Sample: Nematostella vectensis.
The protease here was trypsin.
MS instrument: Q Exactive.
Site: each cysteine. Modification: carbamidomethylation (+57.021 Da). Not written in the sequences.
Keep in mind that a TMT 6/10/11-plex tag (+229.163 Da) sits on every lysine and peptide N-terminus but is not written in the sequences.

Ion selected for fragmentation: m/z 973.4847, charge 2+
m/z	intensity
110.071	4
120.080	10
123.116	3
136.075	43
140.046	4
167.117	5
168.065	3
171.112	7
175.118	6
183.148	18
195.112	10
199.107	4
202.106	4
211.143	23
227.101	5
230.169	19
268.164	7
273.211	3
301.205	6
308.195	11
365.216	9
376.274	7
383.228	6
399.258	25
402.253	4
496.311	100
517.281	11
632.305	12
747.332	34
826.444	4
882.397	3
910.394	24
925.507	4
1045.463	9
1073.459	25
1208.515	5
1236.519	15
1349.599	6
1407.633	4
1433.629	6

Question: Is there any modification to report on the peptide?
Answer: Negative.

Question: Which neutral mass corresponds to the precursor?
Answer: A neutral mass of 1944.955 Da follows from (m/z − 1.00728) × 2.

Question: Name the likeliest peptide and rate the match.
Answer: ATDDDYYYLTPPLGL, 0.99

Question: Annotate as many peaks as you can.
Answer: 399.258 y4 | 496.311 y5 +P | 301.205 b1 +A | 402.253 b2 +T | 517.281 b3 +D | 632.305 b4 +D | 747.332 b5 +D | 910.394 b6 +Y | 1073.459 b7 +Y | 1236.519 b8 +Y | 1349.599 b9 +L | 171.112 y2-H2O | 273.211 a1 | 882.397 a6 | 1045.463 a7 | 167.117 int(PP-CO) | 183.148 int(PL-CO) | 195.112 int(PP) | 199.107 int(TP) | 211.143 int(PL) | 268.164 int(PLG) | 308.195 int(PPL) | 365.216 int(PPLG) | 136.075 Imm-Y | 230.169 whole tag

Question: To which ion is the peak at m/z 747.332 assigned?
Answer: At m/z 747.332: b5, corresponding to the first 5 residues (ATDDD), charge 1+.